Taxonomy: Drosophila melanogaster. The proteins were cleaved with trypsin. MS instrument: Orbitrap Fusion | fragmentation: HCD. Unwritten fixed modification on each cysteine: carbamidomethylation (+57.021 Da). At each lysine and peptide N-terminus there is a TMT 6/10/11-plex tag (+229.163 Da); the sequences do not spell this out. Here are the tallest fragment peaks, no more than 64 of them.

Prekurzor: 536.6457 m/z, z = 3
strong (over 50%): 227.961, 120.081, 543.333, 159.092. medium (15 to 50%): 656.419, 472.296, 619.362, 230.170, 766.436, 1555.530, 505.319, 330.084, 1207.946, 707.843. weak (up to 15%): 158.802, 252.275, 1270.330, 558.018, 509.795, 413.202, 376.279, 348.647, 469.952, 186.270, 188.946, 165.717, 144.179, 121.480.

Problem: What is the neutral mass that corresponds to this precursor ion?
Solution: Multiplying (m/z − 1.00728) by 3 gives a neutral mass of 1606.915 Da.

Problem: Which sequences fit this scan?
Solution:
1. EIALWFNEK (confident, 99%)

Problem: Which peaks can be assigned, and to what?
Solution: 376.28 [y1]; 505.32 [y2]; 619.36 [y3]; 766.44 [y4]; 472.30 [b2]; 543.33 [b3]; 656.42 [b4]; 120.08 [F immonium]; 159.09 [W immonium]; 230.17 [intact tag]

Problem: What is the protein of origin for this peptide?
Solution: Nucleoside diphosphate kinase (awd, P08879), residues 130 to 138.

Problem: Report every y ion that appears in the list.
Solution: y1, y2, y3 and y4.